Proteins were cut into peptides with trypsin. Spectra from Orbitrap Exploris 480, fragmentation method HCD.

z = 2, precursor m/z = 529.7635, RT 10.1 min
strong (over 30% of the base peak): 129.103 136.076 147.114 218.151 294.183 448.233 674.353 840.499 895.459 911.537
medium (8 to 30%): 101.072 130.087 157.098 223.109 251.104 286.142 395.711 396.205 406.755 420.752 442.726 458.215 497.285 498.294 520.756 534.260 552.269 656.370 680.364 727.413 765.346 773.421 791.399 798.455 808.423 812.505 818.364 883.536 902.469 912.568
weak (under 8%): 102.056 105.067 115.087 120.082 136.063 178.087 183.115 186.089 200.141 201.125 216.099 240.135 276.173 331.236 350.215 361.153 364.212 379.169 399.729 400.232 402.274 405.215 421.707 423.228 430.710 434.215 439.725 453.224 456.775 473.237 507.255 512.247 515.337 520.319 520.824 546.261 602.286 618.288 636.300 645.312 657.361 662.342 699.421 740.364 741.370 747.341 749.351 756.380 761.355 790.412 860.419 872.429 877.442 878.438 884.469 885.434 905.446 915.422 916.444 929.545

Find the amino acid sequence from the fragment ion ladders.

The 2+ precursor ion, m/z 529.7635, has neutral mass 1057.512 Da.

y-ion ladder, read starting at the C-terminus, from H2O plus a proton (19.018):
y1 147.114: +128.096 = K
y2 294.183: +147.069 = F
y3 423.228: +129.045 = E
y4 552.269: +129.041 = E
y5 680.364: +128.095 = K
y6 808.423: +128.059 = Q
y7 895.459: +87.036 = S
MH+ minus the last y ion: 163.06 = Y

b ions, from the N-terminus, starting at a proton (1.007):
b2 251.104: +250.097 = a gap, perhaps C + F, or S + Y
b4 507.255: +256.151 = a gap, perhaps K + Q
b5 636.300: +129.045 = E
b6 765.346: +129.046 = E
Step from the last b ion to MH+ less water: 275.16 = a gap, perhaps F + K

The peptide YSQKEEFK is the match, with a theoretical mass of 1057.508 Da.

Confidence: 0.99
Peak annotations: 101.07 (Q immonium), 102.06 (E immonium), 120.08 (F immonium), 129.10 (y1-H2O), 130.09 (y1-NH3), 136.08 (Y immonium), 147.11 (y1), 216.10 (internal SQ), 223.11 (a2), 251.10 (b2), 276.17 (y2-H2O), 294.18 (y2), 361.15 (b3-H2O), 395.71 (y6-H2O++), 396.21 (y6-NH3++), 405.22 (y3-H2O), 423.23 (y3), 448.23 (y7++), 473.24 (internal SQKE), 507.26 (b4), 520.76 (prec-H2O++), 534.26 (y4-H2O), 552.27 (y4), 618.29 (b5-H2O), 636.30 (b5), 680.36 (y5), 747.34 (b6-H2O), 765.35 (b6), 790.41 (y6-H2O), 791.40 (y6-NH3), 808.42 (y6), 877.44 (y7-H2O), 878.44 (y7-NH3), 895.46 (y7)